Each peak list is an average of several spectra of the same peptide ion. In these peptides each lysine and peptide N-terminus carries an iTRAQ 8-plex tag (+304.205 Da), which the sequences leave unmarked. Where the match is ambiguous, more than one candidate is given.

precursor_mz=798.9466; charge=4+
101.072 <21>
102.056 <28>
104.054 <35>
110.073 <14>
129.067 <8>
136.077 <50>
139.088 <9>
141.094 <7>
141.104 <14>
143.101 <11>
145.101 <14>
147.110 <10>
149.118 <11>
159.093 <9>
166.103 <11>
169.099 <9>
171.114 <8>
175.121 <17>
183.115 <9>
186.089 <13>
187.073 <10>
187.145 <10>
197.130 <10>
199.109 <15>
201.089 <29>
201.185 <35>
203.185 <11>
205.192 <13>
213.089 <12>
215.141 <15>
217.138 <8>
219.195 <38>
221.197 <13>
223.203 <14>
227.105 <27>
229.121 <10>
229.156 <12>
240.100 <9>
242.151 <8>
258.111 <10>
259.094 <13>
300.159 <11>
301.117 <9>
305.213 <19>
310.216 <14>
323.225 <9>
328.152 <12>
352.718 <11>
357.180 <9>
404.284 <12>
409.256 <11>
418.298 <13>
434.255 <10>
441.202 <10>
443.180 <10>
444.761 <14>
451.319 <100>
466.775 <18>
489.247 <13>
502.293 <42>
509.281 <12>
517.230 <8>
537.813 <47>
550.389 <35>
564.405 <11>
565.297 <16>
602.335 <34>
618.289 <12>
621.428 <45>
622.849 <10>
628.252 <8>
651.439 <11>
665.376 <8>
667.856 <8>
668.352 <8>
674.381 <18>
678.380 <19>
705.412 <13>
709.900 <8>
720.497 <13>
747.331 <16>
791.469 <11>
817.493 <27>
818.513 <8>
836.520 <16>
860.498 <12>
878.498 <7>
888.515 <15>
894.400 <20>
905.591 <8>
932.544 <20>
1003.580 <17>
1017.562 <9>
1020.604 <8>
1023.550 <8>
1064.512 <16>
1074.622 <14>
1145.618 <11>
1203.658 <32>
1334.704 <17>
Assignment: LNTAIDAAEMILTLAPETN[+0.9840]GQVAVK
ID confidence: almost certain, 99%
Next best: none found
Molecular formula: C126[13C]14H238N34[15N]2O45S | Monoisotopic mass: 3191.7573 Da | Intensity explained: 34% | Backbone bonds with an ion: 14 of 24 | Species: Escherichia coli
What each peak is: 101.072 [imm. Q], 102.056 [imm. E], 104.054 [imm. M], 258.111 [int(DAA)], 300.159 [int(AID)], 301.117 [int(N[+0.9840]GQ)], 305.213 [intact tag], 328.152 [int(PET)], 418.298 [b1], 443.180 [int(PETN[+0.9840])], 451.319 [y1], 502.293 [y7-NH3^2], 550.389 [y2], 621.428 [y3], 665.376 [y10-H2O^2], 674.381 [y10^2], 709.900 [y11^2], 720.497 [y4], 905.591 [y6], 932.544 [b6], 1003.580 [b7], 1020.604 [y7], 1074.622 [b8], 1203.658 [b9], 1334.704 [b10]

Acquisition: Sample organism: Escherichia coli. Note that fragmentation was by HCD.